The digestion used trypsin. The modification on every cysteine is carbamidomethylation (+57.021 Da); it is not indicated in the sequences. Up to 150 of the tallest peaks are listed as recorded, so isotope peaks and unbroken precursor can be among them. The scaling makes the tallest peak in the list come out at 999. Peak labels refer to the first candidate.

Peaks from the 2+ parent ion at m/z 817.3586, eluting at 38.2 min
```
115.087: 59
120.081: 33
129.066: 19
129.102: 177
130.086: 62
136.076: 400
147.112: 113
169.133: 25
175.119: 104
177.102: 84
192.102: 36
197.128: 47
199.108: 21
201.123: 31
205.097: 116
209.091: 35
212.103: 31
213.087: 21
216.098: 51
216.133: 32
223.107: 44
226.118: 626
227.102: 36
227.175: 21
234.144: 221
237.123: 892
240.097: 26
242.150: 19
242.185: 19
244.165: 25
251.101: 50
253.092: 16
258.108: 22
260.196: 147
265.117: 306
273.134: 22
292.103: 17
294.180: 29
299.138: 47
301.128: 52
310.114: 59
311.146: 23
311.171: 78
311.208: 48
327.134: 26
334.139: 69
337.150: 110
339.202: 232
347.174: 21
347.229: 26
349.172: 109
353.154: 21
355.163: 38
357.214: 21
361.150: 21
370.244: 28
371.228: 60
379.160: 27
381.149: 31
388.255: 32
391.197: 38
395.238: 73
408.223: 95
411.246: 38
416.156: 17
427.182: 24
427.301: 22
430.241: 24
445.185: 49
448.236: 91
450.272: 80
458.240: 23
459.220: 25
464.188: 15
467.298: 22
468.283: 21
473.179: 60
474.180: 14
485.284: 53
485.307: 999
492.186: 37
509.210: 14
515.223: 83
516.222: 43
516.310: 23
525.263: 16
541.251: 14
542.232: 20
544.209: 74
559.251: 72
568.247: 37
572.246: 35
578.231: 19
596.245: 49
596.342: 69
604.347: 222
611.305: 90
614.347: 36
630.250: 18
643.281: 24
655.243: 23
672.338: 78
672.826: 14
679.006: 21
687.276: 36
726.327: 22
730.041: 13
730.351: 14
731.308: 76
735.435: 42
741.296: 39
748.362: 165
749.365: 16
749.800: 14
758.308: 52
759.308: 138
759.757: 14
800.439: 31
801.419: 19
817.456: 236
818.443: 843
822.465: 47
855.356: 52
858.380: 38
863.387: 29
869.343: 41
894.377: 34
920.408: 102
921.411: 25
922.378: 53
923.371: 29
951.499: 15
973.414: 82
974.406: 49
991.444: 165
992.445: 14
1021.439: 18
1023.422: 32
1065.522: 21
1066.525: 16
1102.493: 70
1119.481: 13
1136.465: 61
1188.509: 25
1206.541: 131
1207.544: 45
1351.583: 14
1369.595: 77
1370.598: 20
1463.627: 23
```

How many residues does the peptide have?
14 residues long.

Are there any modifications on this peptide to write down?
No modification to report.

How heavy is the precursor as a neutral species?
Take the m/z, subtract 1.00728, multiply what remains by 2, and you get 1632.703 Da.

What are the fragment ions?
y1-H2O 129.102; y1-NH3 130.086; imm. Y 136.076; y1 147.112; y2-H2O 216.133; y2 234.144; a2 237.123; b2 265.117; int(GDH) 310.114; y3 349.172; int(YSQ-H2O) 361.150; int(YSQ) 379.160; int(AGDH) 381.149; int(DHY) 416.156; y4 448.236; int(GDHY) 473.179; int(GDHY) 13C 474.180; int(DHYV) 515.223; int(DHYV) 13C 516.222; y5 611.305; y6-H2O 730.351; y6 748.362; y6 13C 749.365; y7 863.387; y8 920.408; y8 13C 921.411; y9 991.444; y9 13C 992.445; b9 1023.422; y10-NH3 1102.493; y11 1206.541; y11 13C 1207.544; y12-H2O 1351.583; y12 1369.595; y12 13C 1370.598

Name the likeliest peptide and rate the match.
TYYSQAGDHYVDSK, almost certain, 99%

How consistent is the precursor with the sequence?
m/z (calc) = 817.3601; error = -1.8 ppm.